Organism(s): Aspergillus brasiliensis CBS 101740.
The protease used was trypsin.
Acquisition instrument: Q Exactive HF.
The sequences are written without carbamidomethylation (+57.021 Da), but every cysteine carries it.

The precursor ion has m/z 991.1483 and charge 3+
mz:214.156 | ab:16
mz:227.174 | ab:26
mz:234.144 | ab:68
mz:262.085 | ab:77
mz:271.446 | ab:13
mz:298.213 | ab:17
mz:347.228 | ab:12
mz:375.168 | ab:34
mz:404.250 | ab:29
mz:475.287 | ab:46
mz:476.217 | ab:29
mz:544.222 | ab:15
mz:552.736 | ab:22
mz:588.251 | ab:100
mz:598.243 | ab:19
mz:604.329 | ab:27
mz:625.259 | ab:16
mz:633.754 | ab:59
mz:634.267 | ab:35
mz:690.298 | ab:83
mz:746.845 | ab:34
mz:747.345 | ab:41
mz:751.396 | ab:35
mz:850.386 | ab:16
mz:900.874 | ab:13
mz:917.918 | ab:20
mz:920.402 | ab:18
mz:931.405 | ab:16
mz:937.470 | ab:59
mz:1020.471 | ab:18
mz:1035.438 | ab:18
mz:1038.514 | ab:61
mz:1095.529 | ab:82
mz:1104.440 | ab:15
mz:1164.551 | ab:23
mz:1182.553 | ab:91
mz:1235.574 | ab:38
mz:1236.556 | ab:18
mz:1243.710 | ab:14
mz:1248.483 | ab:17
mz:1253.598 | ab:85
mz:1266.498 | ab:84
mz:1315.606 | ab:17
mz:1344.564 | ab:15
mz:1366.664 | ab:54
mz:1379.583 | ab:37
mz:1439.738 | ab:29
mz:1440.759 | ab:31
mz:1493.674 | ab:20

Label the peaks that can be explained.
1182.553 y12
1253.598 y13
1266.498 b12
1095.529 y11
262.085 b2
234.144 y2
1038.514 y10
937.470 y9
475.287 y5
1235.574 y13-H2O
1379.583 b13
751.396 y7
375.168 b3
476.217 b4
404.250 y4
604.329 y6
227.174 IL internal
1164.551 y12-H2O
920.402 b9
1035.438 b10
1248.483 b12-H2O
298.213 AIL internal
347.228 y3

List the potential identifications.
NM[Oxidation]ITGTSQADCAILIIASGTGEFEAGISK
Match probability: 99%

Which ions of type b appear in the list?
b2, b3, b4, b9, b10, b12 and b13.

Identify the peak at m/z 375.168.
The peak at m/z 375.168 is assigned to b3, which represents the first 3 residues (NMI), charge 1+.